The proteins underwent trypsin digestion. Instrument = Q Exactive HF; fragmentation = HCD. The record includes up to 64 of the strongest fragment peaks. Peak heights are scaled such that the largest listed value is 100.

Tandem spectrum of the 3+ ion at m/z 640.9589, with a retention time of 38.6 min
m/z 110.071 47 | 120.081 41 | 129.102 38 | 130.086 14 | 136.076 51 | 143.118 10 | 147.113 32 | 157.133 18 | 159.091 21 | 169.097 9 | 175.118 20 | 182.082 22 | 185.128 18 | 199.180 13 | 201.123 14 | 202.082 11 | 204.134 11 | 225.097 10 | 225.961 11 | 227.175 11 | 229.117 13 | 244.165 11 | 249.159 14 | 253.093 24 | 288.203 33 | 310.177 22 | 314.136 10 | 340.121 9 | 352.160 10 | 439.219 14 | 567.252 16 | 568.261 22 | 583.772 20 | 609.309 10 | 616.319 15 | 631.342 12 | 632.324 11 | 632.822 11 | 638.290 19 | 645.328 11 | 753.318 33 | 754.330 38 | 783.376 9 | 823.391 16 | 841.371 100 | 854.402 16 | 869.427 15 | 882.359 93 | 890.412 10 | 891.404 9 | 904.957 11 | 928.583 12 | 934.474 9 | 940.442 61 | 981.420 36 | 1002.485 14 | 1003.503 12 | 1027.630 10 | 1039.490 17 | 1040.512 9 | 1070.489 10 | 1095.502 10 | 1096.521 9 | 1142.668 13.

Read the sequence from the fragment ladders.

Precursor m/z 640.9589 at 3+ works out to 1919.855 Da neutral mass.

y ions, from the C-terminus, starting at water plus a proton (19.018):
y1 147.113: +128.095 = K
y2 310.177: +163.064 = Y
y3 439.219: +129.042 = E
y4 568.261: +129.042 = E
y5 754.330: +186.069 = W
y6 841.371: +87.041 = S
y7 940.442: +99.071 = V
Mass difference, last y ion to MH+: 980.42 = a gap, not read here

Beginning at a proton (1.007), read the b ions from the N-terminus:
b2 225.097: +224.090 = possibly H + S
b3 340.121: +115.024 = D
b5 567.252: +227.131 = possibly A + R, or L/I + N, or Q + V
b6 638.290: +71.038 = A
b7 753.318: +115.028 = D
b8 882.359: +129.041 = E
b9 981.420: +99.061 = V

So far the sequence reads <gap 224.090>D<gap 227.131>ADEVVSWEEYK, with masses in place of the unread parts.

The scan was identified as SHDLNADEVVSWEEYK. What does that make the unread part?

224.090 Da is SH, whose residues add up to 224.091.
227.131 Da is LN, whose residues add up to 227.127.
Calculated mass 1919.854 Da; observed 1919.855 Da.

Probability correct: 99%
Fragment annotation:
841.37	y6
882.36	b8
940.44	y7
136.08	imm Y
110.07	imm H
754.33	y5
129.10	y1-H2O
981.42	b9
753.32	b7
147.11	y1
253.09	int. HD
310.18	y2
568.26	y4
159.09	imm W
638.29	b6
567.25	b5
130.09	y1-NH3
201.12	int. DL-CO
439.22	y3
229.12	int. DL
225.10	b2
340.12	b3